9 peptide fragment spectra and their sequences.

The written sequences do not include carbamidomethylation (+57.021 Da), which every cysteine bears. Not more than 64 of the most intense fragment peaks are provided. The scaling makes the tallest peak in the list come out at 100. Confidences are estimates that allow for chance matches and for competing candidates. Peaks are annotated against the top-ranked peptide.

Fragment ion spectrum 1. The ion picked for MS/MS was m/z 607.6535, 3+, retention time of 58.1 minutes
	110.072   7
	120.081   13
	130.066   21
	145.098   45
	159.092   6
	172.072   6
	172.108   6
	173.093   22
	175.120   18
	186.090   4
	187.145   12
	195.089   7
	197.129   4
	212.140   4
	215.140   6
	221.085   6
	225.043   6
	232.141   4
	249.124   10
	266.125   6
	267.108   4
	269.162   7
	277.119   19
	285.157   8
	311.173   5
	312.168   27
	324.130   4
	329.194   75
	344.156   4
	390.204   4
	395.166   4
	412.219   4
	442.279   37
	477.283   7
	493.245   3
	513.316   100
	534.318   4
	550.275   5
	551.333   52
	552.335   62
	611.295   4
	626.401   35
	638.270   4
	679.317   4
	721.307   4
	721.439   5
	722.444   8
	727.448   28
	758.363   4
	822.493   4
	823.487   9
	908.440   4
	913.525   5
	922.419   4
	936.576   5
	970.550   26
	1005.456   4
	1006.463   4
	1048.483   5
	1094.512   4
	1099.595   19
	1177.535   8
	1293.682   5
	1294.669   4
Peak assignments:
immonium H: 110.072
a2: 145.098
immonium W: 159.092
int. NG: 172.072
b2: 173.093
y1: 175.120
int. AN: 186.090
int. TI-CO: 187.145
int. GH: 195.089
int. TI-H2O: 197.129
int. TI: 215.140
y2: 232.141
int. AGH: 266.125
int. HE: 267.108
int. NGL: 285.157
y3-NH3: 312.168
int. GHE: 324.130
y3: 329.194
b4: 344.156
int. AGHE: 395.166
y4: 442.279
y5: 513.316
y6: 626.401
y7: 727.448
y8: 913.525
y9: 970.550
b11: 1094.512
y10: 1099.595
b12-H2O: 1177.535
y12: 1293.682
Top hit: TANGLAGHEGWTIALPGR (0.99)

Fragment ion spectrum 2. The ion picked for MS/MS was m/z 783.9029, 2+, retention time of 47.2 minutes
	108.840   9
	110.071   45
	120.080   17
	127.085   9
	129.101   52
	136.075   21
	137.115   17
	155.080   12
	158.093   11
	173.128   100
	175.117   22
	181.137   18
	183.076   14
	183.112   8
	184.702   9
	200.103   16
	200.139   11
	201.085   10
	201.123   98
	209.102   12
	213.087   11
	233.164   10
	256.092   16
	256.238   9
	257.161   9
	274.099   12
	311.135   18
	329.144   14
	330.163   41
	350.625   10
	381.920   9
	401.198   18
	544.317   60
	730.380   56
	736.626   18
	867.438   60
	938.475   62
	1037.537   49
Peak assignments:
immonium H: 110.071
y1-NH3: 158.093
a2: 173.128
y1: 175.117
int. EA-H2O: 183.076
b2-H2O: 183.112
int. AQ: 200.103
int. EA: 201.085
b2: 201.123
int. AH: 209.102
int. EAQ-H2O: 311.135
int. EAQ: 329.144
b3: 330.163
b4: 401.198
y4: 544.317
y6: 730.380
y7: 867.438
y8: 938.475
y9: 1037.537
Top hit: SLEAQVAHADQQLR as its M+1 isotope (0.90)

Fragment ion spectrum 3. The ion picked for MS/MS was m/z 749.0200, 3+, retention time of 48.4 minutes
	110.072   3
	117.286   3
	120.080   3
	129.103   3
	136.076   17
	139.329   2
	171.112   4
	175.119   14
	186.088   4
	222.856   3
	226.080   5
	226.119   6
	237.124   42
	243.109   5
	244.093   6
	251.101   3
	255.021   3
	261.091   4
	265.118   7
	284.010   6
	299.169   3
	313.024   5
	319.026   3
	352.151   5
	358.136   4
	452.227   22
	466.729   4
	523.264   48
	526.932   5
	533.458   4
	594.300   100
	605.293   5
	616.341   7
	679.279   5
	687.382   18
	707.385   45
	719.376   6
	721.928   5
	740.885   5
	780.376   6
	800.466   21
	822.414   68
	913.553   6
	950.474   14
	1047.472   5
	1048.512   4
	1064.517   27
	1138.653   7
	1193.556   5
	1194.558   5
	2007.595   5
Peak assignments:
immonium Y: 136.076
int. GL: 171.112
y1: 175.119
int. AN: 186.088
a2: 237.124
int. NQ: 243.109
int. EN: 244.093
int. YS: 251.101
int. ME: 261.091
b2: 265.118
b3: 352.151
int. NQD: 358.136
y3: 452.227
y4: 523.264
y5: 594.300
b6-H2O: 605.293
y6: 707.385
y7: 822.414
y8: 950.474
y9: 1064.517
y10: 1193.556
y10+i: 1194.558
Top hit: TYSTGLLGGAMENQDIAANYR (0.90)

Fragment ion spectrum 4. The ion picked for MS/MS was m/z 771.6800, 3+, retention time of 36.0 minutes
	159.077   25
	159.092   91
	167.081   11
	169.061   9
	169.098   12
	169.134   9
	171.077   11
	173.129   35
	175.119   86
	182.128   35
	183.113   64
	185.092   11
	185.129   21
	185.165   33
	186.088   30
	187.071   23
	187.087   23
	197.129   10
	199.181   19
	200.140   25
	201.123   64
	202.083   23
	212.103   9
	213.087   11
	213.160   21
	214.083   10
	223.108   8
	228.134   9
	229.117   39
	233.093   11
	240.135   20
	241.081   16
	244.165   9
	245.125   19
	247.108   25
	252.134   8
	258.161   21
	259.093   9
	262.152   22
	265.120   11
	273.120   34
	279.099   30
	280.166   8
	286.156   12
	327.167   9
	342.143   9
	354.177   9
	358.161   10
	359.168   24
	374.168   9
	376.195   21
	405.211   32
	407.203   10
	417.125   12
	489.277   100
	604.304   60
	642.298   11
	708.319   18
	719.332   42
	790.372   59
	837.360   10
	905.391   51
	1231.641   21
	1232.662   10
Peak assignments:
immonium W: 159.092
y1: 175.119
y2-NH3: 245.125
a2: 258.161
y2: 262.152
int. SGQ: 273.120
b2: 286.156
int. VEE: 358.161
y3-NH3: 359.168
int. TSGQ: 374.168
y3: 376.195
int. DADD: 417.125
y4: 489.277
y5: 604.304
b6-NH3: 642.298
y6: 719.332
y7: 790.372
y8: 905.391
Top hit: VWTSGQVEEYDLDADDINSR as its M+1 isotope (0.90)

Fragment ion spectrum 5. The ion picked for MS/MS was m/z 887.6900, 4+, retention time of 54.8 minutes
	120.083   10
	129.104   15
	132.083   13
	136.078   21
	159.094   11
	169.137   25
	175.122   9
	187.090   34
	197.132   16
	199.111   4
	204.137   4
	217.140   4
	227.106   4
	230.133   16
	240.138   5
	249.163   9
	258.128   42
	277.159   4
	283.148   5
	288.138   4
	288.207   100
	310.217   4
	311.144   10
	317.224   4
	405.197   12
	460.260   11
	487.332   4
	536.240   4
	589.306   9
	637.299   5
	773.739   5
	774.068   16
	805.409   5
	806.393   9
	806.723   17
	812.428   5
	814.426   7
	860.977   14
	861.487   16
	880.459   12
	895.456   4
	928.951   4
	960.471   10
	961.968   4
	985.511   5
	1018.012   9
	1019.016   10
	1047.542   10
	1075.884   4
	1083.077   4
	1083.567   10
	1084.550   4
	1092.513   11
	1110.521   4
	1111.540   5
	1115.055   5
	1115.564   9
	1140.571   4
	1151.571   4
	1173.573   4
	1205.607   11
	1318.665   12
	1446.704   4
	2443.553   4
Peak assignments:
immonium F: 120.083
immonium Y: 136.078
immonium W: 159.094
int. PV-CO: 169.137
y1: 175.122
int. PV: 197.132
a2: 230.133
int. YI-CO: 249.163
b2: 258.128
int. YI: 277.159
int. FY-CO: 283.148
y2: 288.207
int. PVL: 310.217
int. FY: 311.144
b3: 405.197
y4: 460.260
int. YEKD: 536.240
y5: 589.306
b13-NH3^2: 805.409
y7: 880.459
b14^2: 895.456
y16^2: 1018.012
y9-H2O: 1092.513
y9: 1110.521
y19^2: 1173.573
y10-H2O: 1205.607
Top hit: AWFYITYEKDPVLYMYQLLDDYKEGDLR (0.90)

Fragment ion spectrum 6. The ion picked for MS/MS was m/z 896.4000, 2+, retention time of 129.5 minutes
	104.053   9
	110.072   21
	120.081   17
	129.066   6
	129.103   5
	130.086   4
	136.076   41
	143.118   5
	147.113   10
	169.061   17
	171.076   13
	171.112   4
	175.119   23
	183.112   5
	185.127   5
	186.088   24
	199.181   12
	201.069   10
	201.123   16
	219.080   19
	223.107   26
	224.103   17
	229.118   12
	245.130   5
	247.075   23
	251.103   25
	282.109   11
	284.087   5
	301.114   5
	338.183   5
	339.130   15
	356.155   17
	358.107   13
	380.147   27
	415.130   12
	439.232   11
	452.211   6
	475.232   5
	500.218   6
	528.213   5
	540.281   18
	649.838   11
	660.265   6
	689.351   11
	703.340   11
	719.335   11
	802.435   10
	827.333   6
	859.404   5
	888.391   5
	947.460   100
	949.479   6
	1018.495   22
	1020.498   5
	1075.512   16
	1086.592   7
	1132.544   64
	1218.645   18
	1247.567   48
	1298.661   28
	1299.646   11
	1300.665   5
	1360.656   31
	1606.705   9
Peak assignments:
immonium M: 104.053
immonium F: 120.081
int. GA: 129.066
immonium Y: 136.076
b2-NH3: 169.061
y1: 175.119
b2: 186.088
int. LD-CO: 201.123
int. N[Deamidated]M-CO: 219.080
int. LD: 229.118
int. ML: 245.130
int. N[Deamidated]M: 247.075
b3-NH3: 284.087
b3: 301.114
y2: 338.183
b4-NH3: 415.130
y3: 439.232
b5-NH3: 528.213
y4: 540.281
b6: 660.265
y5: 703.340
b9-H2O: 827.333
y7: 947.460
y8: 1018.495
y9: 1075.512
y10: 1132.544
y11: 1247.567
y12: 1360.656
y14: 1606.705
Top hit: GQN[Deamidated]MLDGGAPFYTTYR (0.99)

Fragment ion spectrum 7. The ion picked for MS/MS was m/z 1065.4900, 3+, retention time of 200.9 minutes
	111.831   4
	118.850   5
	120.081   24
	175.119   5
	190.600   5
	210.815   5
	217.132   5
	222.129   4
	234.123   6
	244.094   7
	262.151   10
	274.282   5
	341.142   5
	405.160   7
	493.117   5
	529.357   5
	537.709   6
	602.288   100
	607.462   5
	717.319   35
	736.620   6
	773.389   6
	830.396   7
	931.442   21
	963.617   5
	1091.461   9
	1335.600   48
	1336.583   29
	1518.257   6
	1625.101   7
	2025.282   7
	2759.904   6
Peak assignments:
immonium F: 120.081
y1: 175.119
int. EN: 244.094
y2: 262.151
int. PFC: 405.160
y5: 602.288
y6: 717.319
y7: 830.396
y8: 931.442
y9: 1091.461
y11: 1335.600
Top hit: STFFNVLTNSQASAENFPFCTIDPNESR as its M+1 isotope (0.90)

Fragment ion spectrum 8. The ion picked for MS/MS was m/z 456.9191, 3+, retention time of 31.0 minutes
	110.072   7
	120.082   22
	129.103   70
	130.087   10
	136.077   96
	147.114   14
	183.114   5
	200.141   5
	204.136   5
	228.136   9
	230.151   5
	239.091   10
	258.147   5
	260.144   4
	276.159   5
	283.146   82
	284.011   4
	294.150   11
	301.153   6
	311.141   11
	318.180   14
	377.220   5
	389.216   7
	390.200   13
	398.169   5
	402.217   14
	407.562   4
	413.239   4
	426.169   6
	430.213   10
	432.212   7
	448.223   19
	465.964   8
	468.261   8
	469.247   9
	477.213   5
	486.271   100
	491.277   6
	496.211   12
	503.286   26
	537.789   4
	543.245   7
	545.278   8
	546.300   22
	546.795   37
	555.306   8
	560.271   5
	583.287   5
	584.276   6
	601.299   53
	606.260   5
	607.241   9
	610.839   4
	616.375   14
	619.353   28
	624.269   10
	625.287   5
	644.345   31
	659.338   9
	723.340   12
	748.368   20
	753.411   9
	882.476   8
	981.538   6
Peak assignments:
immonium H: 110.072
y1-H2O: 129.103
y1-NH3: 130.087
y1: 147.114
y2-H2O: 258.147
b2: 260.144
y2: 276.159
y6^2: 377.220
y3: 390.200
y10^3: 413.239
y8^2: 491.277
y4: 503.286
y9-H2O^2: 546.300
y9-NH3^2: 546.795
y9^2: 555.306
y10-NH3^2: 610.839
y5: 616.375
y10^2: 619.353
y7: 882.476
y8: 981.538
Top hit: MKQVEHILNEK (0.99)

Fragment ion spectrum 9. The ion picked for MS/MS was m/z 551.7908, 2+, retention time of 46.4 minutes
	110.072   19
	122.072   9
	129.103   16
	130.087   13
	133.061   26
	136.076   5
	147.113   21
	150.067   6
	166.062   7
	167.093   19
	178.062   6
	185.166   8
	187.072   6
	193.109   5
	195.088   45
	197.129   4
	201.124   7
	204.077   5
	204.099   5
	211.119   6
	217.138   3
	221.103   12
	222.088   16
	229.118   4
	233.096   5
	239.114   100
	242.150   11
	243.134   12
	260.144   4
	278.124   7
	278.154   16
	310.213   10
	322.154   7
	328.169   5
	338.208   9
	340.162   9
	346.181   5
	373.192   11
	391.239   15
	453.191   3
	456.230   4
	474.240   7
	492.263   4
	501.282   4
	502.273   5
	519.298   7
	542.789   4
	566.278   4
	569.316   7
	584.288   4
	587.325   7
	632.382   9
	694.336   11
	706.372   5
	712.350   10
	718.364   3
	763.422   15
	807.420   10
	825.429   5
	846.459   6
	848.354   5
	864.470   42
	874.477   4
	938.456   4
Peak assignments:
immonium H: 110.072
y1-H2O: 129.103
y1-NH3: 130.087
y1: 147.113
a2: 211.119
b2-H2O: 221.103
int. TM: 233.096
b2: 239.114
int. LQ: 242.150
y2-H2O: 260.144
y2: 278.154
b3-H2O: 322.154
int. TML-H2O: 328.169
b3: 340.162
int. TML: 346.181
int. MLQ: 373.192
y3: 391.239
b4-H2O: 453.191
int. TMLQ: 474.240
y8-H2O^2: 492.263
y4-NH3: 502.273
y4: 519.298
precursor-H2O^2: 542.789
b5-H2O: 566.278
b5: 584.288
y5: 632.382
b6-H2O: 694.336
b6: 712.350
y6: 763.422
b7-H2O: 807.420
b7: 825.429
y7-H2O: 846.459
y7: 864.470
b8-H2O: 938.456
Top hit: THTMLQLMK (0.99)

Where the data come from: This one is from Homo sapiens. Digestion was done with trypsin. The spectra were recorded with HCD fragmentation.